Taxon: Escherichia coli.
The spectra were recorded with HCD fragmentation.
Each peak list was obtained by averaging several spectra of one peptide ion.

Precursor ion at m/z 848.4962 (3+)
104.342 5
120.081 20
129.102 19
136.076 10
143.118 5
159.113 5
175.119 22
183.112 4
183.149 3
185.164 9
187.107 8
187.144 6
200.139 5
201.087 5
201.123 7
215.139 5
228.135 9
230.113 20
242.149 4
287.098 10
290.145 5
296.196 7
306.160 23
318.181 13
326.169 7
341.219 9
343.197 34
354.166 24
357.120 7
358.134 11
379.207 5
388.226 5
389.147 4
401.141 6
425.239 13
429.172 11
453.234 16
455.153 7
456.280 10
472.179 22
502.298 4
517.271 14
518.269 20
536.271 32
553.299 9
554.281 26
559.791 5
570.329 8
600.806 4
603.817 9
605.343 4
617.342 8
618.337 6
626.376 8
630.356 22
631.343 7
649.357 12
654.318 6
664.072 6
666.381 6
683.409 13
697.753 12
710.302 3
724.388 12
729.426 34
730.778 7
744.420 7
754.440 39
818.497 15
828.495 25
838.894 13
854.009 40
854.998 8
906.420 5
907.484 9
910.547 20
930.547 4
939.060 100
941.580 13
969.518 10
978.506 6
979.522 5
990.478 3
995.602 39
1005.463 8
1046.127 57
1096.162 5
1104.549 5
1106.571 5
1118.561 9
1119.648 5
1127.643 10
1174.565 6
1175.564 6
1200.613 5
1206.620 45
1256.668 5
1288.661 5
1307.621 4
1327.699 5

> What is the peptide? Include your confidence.
Q[-17.0265]ELVTLGLAKPILIGRPNVIEMR 99%

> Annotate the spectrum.
175.119	y1
242.149	int GLA
306.160	y2
326.169	a3
354.166	b3
425.239	a4
453.234	b4
553.299	int PNVIE
554.281	b5
724.388	b7
730.778	y20^3+
754.440	y13^2+
818.497	y14^2+
854.009	y15^2+
910.547	y16^2+
930.547	y17-NH3^2+
939.060	y17^2+
995.602	y18^2+
1046.127	y19^2+